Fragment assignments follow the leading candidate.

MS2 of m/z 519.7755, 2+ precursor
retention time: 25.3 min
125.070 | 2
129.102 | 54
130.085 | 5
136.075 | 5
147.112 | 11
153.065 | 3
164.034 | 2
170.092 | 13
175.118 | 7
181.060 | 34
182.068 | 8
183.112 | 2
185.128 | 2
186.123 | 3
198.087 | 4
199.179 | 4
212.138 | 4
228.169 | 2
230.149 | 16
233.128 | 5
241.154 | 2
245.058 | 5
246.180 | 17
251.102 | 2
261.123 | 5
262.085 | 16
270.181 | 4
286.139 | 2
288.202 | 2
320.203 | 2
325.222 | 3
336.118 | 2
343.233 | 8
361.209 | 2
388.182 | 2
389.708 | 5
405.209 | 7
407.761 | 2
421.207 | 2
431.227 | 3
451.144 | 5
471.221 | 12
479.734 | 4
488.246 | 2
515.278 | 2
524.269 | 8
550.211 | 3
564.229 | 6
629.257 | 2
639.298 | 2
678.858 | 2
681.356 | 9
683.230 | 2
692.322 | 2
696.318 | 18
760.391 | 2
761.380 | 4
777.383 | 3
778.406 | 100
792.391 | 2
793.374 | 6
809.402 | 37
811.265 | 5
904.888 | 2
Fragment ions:
- y1-H2O, 129.102
- y1-NH3, 130.085
- imm. Y, 136.075
- y1, 147.112
- b2-H2O, 212.138
- y2-H2O, 228.169
- b2, 230.149
- y2, 246.180
- internal IGD, 286.139
- b3-H2O, 325.222
- internal GDY, 336.118
- b3, 343.233
- y3, 361.209
- b7-H2O++, 388.182
- y7++, 405.209
- internal GDYD, 451.144
- b5, 515.278
- y4, 524.269
- y5, 639.298
- y6, 696.318
- b7, 793.374
- y7, 809.402
First choice: TKIGDYDVK
Assignment confidence: confident, 99%
Mods: none | Chemical formula: C46H75N11O16 | Intensity explained: 42% | Bond coverage: 7 of 8 | Protein: tRNA pseudouridine synthase B (truB, Q9RB36) | Taxon: Flavobacterium johnsoniae | Precursor neutral mass: 1037.536 Da

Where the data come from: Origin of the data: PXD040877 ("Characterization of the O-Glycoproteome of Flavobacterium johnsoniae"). The material is from Flavobacterium johnsoniae UW101. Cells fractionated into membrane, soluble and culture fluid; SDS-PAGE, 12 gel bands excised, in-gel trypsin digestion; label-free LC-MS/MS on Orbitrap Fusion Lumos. Sample details: strain: UW101; extract: SDS-PAGE gel bands, trypsin digest. Enzymatic digestion was performed using trypsin. Acquisition instrument: Orbitrap Fusion Lumos.